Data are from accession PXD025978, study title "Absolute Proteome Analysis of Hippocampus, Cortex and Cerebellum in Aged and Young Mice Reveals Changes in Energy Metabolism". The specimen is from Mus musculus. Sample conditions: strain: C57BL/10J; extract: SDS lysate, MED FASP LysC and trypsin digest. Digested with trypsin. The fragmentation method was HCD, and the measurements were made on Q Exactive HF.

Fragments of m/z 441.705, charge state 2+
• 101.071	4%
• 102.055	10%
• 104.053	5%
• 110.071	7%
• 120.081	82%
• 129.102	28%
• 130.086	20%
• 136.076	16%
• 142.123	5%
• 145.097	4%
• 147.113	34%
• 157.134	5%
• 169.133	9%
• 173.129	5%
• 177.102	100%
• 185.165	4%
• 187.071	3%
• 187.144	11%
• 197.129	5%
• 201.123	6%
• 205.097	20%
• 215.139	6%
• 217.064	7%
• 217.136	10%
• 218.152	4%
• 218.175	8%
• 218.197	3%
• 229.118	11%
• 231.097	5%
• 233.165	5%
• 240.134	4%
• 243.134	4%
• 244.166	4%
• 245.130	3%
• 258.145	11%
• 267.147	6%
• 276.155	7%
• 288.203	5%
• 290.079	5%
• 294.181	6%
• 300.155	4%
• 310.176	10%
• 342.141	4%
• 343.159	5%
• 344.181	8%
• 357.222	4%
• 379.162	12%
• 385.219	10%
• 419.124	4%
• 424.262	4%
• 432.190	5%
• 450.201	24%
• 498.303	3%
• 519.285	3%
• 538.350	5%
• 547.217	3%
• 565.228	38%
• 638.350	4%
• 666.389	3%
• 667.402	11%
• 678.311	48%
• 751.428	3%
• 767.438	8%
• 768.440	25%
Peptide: GFLDACEK (0.99)
Modifications: none
Molecular formula: C38H59N9O13S
Theoretical neutral mass: 881.3953 Da
Intensity explained: 64%
Bonds covered: 6 of 7
From protein: Elongation factor G, mitochondrial (Gfm1, Q8K0D5)
Protein positions: 589-596
Protein's organism: Mus musculus
Order not shown by the fragments: G1-F2
Marked peaks: 147.113 = y1, 276.155 = y2, 379.162 = y3, 450.201 = y4, 565.228 = y5, 678.311 = y6, 205.097 = b2, 129.102 = y1-18, 130.086 = y1-17, 258.145 = y2-18, 432.190 = y4-18, 547.217 = y5-18, 177.102 = a2, 187.071 = int. DA, 201.123 = int. LD-28, 229.118 = int. LD, 290.079 = int. DAC, 300.155 = int. LDA, 419.124 = int. DACE, 102.055 = immonium E, 120.081 = immonium F